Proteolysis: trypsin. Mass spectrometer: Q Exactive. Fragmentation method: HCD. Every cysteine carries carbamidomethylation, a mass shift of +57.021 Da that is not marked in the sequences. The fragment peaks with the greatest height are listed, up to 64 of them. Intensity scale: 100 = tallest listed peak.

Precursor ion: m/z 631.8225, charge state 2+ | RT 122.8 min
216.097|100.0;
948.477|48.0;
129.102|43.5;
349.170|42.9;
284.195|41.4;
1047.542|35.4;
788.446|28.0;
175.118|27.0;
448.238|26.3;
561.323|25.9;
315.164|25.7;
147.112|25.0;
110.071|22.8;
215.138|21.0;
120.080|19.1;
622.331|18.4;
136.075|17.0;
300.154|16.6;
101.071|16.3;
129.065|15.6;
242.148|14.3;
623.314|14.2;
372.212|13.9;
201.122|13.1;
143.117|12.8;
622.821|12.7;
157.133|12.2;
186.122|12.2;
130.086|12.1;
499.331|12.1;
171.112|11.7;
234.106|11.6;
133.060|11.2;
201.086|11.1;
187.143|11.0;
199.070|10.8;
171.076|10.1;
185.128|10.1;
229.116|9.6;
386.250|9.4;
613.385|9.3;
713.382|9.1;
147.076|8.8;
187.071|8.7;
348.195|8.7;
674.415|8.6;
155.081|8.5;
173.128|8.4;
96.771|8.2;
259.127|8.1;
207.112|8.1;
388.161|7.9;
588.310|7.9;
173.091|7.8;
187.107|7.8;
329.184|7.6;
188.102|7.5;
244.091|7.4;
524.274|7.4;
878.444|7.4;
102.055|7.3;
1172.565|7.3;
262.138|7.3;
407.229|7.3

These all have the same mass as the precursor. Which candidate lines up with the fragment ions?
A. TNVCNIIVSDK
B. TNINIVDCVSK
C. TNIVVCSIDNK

Best fit: A
The b and y ions that match come to 11 for A, 5 for B and 5 for C.

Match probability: 0.99
Peak annotations: 129.102: y1-H2O, 130.086: y1-NH3, 147.112: y1, 187.107: int VS, 188.102: a2, 199.070: b2-NH3, 216.097: b2, 262.138: y2, 315.164: b3, 349.170: y3, 388.161: int CNI, 448.238: y4, 524.274: y9++, 561.323: y5, 622.821: precursor-H2O++, 623.314: precursor-NH3++, 788.446: y7, 948.477: y8, 1047.542: y9